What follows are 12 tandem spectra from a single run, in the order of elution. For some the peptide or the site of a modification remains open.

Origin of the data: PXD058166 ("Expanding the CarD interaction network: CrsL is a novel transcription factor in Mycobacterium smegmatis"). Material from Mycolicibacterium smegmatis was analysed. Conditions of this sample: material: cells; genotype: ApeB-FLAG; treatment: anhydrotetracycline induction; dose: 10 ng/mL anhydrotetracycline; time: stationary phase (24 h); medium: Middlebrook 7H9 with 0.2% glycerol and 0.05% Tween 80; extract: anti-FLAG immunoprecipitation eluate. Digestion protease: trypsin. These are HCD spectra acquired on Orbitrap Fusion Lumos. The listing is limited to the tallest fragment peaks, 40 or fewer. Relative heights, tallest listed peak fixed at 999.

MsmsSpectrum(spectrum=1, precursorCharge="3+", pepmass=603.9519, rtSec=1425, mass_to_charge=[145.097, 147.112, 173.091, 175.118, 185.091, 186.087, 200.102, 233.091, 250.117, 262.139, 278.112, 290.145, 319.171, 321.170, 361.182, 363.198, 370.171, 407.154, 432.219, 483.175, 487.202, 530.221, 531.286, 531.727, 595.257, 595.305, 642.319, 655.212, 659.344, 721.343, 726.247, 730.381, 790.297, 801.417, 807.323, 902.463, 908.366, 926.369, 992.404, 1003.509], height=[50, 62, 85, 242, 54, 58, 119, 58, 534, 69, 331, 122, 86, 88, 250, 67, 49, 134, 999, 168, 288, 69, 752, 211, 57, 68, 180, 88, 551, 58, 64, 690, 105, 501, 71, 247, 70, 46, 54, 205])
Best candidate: NYENTGQTTAAQVAADR (99%)
Formula: C73H116N24O30
Precursor mass error: +2.7 ppm
Matched intensity: 80%
Source protein: UPF0182 protein MSMEG_1959/MSMEI_1915 (MSMEG_1959, A0QTT7)
Protein positions: 347-363
Species: Mycolicibacterium smegmatis
Precursor neutral mass: 1808.834 Da
Explained peaks:
int TA-CO 145.097
int TA 173.091
y1 175.118
int GQ 186.087
int AQ 200.102
a2 250.117
b2 278.112
y2 290.145
y6-H2O++ 321.170
y3 361.182
b3 407.154
y4 432.219
y5 531.286
y6-NH3 642.319
y6 659.344
y7 730.381
b7-NH3 790.297
y8 801.417
b7 807.323
y9 902.463
b8 908.366
y10 1003.509

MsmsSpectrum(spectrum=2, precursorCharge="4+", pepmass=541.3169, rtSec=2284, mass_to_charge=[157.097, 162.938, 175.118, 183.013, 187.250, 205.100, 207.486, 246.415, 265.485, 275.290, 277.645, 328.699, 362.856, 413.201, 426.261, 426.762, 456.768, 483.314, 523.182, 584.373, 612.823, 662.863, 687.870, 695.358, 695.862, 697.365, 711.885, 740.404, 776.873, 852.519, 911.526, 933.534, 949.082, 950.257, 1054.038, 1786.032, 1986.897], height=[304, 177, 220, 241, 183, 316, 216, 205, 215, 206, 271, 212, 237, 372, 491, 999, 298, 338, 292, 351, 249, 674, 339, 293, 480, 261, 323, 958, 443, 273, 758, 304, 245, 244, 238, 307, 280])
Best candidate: KLGALTVGVVTRPFSFEGKR (90%)
Formula: C99H164N28O26
Precursor mass error: +0.6 ppm
Matched intensity: 16%
Source protein: Cell division protein FtsZ (ftsZ, I7GBM4)
Protein positions: 143-162
Species: Mycolicibacterium smegmatis
Precursor neutral mass: 2161.238 Da
Explained peaks:
y1 175.118
b6 584.373
y10++ 612.823
y12++ 711.885
y13++ 740.404

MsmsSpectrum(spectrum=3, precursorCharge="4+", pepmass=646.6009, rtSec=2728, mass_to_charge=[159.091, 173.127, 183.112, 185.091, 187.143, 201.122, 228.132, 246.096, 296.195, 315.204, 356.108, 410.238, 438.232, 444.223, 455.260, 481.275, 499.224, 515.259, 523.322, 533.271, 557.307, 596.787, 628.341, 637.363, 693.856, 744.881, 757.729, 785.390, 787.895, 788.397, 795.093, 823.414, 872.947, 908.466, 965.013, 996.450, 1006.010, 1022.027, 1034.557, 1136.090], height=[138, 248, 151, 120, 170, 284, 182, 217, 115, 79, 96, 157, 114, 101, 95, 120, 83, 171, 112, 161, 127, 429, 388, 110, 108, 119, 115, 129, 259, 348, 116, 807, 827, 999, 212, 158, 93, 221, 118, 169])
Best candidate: VTLGGLNLAVASTSQHKAEAFEAIR (90%)
Formula: C113H187N33O36
Precursor mass error: -2.8 ppm
Matched intensity: 61%
Precursor neutral mass: 2582.374 Da
Explained peaks:
a2 173.127
b2-H2O 183.112
b2 201.122
int LN 228.132
b3-H2O 296.195
b5-H2O 410.238
b6-H2O 523.322
b7-H2O 637.363
y12++ 693.856
y14++ 787.895
y14++ M+1 788.397
y23+++ 795.093
y15++ 823.414
y16++ 872.947
y17++ 908.466
y18++ 965.013
y19++ 1022.027
y9 1034.557

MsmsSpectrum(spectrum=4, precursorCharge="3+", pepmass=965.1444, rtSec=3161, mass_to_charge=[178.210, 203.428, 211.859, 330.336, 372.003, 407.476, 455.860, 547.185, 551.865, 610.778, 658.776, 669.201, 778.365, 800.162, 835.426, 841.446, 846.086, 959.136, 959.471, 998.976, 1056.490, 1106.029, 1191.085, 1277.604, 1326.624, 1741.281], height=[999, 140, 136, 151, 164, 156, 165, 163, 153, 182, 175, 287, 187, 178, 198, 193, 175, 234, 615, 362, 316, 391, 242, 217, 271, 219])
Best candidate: QLVGDGLVDTIVTGDDVSDTAARGEAYR (60%); or something else (40%)
Precursor neutral mass: 2892.411 Da
Explained peaks:
parent-H2O+++ 959.136
parent-NH3+++ 959.471
y19++ 998.976
y20++ 1056.490
y21++ 1106.029
y23++ 1191.085
y12-H2O 1277.604
y26++ 1326.624

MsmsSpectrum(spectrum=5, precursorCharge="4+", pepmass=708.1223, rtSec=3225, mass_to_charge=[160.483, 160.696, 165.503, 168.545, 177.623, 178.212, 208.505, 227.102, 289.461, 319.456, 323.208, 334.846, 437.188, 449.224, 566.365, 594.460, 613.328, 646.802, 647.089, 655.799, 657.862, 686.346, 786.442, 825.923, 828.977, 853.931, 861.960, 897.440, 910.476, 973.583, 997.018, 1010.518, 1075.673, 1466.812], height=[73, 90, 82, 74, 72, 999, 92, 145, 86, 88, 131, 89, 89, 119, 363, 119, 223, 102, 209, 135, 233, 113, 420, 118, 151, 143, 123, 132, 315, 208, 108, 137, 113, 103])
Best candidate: MLNHNYIGTEHILLGLIHEGEGVAAK (60%); or something else (40%)
Precursor neutral mass: 2828.460 Da
Explained peaks:
y9++ 449.224
y7-H2O 613.328
b11-H2O++ 646.802
y24++++ 647.089
b11++ 655.799
y16++ 828.977
b15++ 853.931
y9 897.440
b16++ 910.476
y10 1010.518

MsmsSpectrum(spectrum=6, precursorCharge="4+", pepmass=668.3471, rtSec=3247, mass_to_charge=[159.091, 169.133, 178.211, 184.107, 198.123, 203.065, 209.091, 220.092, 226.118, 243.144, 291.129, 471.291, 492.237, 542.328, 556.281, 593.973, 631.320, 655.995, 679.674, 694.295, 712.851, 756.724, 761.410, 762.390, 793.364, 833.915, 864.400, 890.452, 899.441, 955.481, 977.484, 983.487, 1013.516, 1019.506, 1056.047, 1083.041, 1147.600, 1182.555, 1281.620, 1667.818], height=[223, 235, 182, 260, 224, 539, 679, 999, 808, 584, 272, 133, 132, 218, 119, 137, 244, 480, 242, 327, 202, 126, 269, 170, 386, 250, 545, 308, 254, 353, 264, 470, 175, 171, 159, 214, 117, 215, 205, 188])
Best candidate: NKPGVYTKVC[+57.0215]NYVSWIKQTIASN (90%)
Formula: C120H188N32O35S
Precursor mass error: -1.6 ppm
Matched intensity: 40%
Source protein: Serine protease 1 (PRSS1, P00760)
Protein positions: 224-246
Species: Bos taurus
Precursor neutral mass: 2669.359 Da
Explained peaks:
imm. W 159.091
y2-NH3 203.065
y2 220.092
b2-NH3 226.118
b2 243.144
y3 291.129
int IKQT 471.291
b11++ 631.320
b12++ 712.851
y7 761.410
b13++ 762.390
b16++ 955.481

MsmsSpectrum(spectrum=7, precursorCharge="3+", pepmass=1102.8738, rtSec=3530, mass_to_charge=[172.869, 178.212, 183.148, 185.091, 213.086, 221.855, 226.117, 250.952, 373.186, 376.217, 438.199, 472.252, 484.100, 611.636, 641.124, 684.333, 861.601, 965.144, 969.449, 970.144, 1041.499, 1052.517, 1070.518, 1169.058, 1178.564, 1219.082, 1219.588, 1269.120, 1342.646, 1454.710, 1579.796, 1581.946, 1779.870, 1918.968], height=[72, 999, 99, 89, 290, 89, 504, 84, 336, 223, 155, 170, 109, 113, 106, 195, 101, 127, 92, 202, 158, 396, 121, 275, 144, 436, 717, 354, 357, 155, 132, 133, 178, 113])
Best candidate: VSPDPQFVTMTPIDAETSVLSVEDRTDASAK (60%); or something else (40%)
Precursor neutral mass: 3305.600 Da
Explained peaks:
y4 376.217
y20++ 1052.517
y11 1178.564
y23++ 1219.082
y23++ M+1 1219.588
y27++ 1454.710

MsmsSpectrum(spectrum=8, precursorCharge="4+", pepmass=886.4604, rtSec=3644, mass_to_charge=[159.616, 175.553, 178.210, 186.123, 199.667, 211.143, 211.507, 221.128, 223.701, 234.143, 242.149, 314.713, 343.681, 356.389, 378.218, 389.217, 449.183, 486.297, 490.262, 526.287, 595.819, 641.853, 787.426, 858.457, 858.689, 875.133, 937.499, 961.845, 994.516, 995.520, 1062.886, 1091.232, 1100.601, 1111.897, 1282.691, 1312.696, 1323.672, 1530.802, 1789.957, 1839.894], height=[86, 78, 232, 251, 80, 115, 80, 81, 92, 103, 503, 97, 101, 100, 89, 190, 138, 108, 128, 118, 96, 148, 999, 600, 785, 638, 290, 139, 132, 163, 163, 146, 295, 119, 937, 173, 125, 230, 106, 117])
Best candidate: LPM[+15.9949]GFTAWPPWRPGVLFTGDSLGAGKPASGAGISK (60%); or something else (40%)
Precursor neutral mass: 3541.812 Da
Explained peaks:
b2 211.143
y2 234.143
int PM[+15.9949]GF 449.183
y15-H2O++ 641.853
y9 787.426
y27+++ 875.133
y30+++ 994.516
y22++ 995.520
y13 1100.601
y15-H2O 1282.691
Likely also present: IQFTPDLVPTDIVGTR/2 at m/z 886.48, with b2 242.149, b3 389.217, b4 490.262, y8 858.457, y14 1530.802

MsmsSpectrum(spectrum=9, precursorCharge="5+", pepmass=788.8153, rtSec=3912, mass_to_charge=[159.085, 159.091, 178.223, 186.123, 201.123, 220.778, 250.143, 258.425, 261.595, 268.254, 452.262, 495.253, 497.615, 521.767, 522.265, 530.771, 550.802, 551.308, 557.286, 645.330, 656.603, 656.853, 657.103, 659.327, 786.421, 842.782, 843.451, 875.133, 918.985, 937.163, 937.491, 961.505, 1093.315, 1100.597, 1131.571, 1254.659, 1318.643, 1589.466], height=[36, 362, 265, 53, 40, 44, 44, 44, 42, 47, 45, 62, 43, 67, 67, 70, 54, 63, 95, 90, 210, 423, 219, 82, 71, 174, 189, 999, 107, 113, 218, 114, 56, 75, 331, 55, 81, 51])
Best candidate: AWRLPMGFTAWPPWRPGVLFTGDSLGAGKPASGAGISK (60%); or something else (40%)
Precursor neutral mass: 3939.040 Da
Explained peaks:
imm. W 159.091
int GK 186.123
int SL 201.123
b9-H2O++ 521.767
b9-H2O++ M+1 522.265
b9++ 530.771
y13++ 550.802
y13++ M+1 551.308
b10-H2O++ 557.286
b11++ 659.327
y26+++ 842.782
y27+++ 875.133
y28+++ 937.163
y28+++ M+1 937.491
y13 1100.597
b10 1131.571

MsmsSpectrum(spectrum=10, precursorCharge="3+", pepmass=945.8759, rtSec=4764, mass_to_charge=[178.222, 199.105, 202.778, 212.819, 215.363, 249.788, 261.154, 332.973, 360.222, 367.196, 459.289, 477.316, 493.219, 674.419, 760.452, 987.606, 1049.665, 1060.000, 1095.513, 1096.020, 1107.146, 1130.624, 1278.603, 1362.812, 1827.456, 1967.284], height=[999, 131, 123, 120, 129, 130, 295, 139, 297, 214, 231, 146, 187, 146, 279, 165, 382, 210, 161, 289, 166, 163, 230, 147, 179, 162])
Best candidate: VIQSGKPLLIIAEDVEGEALSTLVVNK (90%)
Formula: C127H219N31O41
Precursor mass error: +1.9 ppm
Matched intensity: 28%
Source protein: Chaperonin GroEL 2 (groEL2, A0QQU5)
Protein positions: 238-264
Species: Mycolicibacterium smegmatis
Precursor neutral mass: 2834.606 Da
Explained peaks:
y2 261.154
y3 360.222
y4 459.289
y7 760.452
b10 1049.665
y11 1130.624

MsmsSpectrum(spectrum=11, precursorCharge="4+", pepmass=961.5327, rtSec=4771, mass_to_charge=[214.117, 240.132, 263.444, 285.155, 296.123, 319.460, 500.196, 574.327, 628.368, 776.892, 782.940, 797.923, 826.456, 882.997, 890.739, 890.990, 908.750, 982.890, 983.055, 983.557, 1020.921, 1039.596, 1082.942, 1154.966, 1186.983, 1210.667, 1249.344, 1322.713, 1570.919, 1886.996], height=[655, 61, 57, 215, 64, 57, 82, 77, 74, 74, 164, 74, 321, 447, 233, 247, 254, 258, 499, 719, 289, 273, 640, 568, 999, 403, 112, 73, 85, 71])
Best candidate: VNAPSEGEIAALRDGATLISLISPALRPDLVEQLGTR (90%)
Formula: C167H284N48O55
Precursor mass error: +3.0 ppm
Matched intensity: 63%
Source protein: NAD(P) transhydrogenase subunit alpha (MSMEI_0106, I7FCH0)
Protein positions: 72-108
Species: Mycolicibacterium smegmatis
Precursor neutral mass: 3842.102 Da
Explained peaks:
b2 214.117
b3 285.155
int PSEGE 500.196
y5 574.327
y14++ 782.940
y15++ 826.456
y16++ 882.997
y28+++ 982.890
y18++ 983.055
y18++ M+1 983.557
y19++ 1039.596
y34+++ 1186.983
y35+++ 1210.667

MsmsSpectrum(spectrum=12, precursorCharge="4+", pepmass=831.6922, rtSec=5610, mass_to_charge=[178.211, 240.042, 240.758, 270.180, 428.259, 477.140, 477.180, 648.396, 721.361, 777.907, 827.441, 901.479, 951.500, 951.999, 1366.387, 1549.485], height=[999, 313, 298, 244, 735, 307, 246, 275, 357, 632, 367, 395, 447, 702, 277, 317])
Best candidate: GLIQVAANEALDNLTFVINC[+57.0215]NLQRLDGPVR (60%); or something else (40%)
Precursor neutral mass: 3322.740 Da
Explained peaks:
y4 428.259
y12++ 721.361
y13++ 777.907
y14++ 827.441
y16++ 951.500
y16++ M+1 951.999